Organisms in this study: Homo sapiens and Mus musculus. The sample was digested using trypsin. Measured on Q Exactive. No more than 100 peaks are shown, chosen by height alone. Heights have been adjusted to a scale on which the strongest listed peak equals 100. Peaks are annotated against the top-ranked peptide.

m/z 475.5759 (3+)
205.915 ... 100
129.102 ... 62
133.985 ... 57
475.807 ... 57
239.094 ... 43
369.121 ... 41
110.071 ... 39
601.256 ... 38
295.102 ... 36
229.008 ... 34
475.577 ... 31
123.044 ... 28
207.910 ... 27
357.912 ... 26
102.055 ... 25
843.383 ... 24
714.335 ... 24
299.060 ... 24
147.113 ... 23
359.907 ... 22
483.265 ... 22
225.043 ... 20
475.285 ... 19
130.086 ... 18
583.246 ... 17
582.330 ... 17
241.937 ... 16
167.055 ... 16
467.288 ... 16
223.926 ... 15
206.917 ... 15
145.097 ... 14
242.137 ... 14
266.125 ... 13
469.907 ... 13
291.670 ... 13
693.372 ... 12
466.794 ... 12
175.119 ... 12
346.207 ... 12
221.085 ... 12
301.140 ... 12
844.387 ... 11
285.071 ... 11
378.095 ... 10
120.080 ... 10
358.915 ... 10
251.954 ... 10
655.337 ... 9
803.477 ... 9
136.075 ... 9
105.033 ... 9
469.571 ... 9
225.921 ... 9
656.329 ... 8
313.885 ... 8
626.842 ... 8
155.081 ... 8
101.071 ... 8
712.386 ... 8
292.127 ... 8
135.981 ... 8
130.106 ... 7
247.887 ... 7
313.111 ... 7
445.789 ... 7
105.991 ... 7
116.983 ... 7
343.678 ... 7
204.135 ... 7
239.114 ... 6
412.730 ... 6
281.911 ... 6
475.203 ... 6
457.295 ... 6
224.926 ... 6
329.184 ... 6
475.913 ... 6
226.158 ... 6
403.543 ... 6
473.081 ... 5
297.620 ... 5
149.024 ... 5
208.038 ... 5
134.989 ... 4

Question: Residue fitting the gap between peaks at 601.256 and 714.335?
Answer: The step is 113.079; leucine or isoleucine (L/I) has residue mass 113.084 and matches it.

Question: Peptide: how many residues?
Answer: The peptide has 12 residues.

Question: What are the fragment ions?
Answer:
y1 +K 147.113
y3 +QA 346.207
y4 +H 483.265
y4^2 242.137
y5 +V 582.330
y5^2 291.670
y7^2 +LE 412.730
b5 601.256
b6 +L 714.335
b7 +E 843.383
y1-H2O 129.102
y1-NH3 130.086
y3-NH3 329.184
y6-H2O 693.372
b5-H2O 583.246
b5-H2O^2 292.127
a1 102.055
p-H2O^3 469.571
p-NH3^3 469.907
p^3 475.577
imm(Q) 101.071
imm(H) 110.071
y1-H2O 13C 130.106
p^3 13C 475.913
b7 13C 844.387

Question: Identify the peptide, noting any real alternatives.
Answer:
1. EAREDLEVHQAK (prob. 99%)

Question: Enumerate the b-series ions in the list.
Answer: b5, b6 and b7.

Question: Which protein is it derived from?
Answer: Mitochondrial potassium channel (CCDC51, Q96ER9, Homo sapiens), residues 118 to 129.

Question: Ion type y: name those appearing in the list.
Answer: y1, y3, y4, y5 and y7.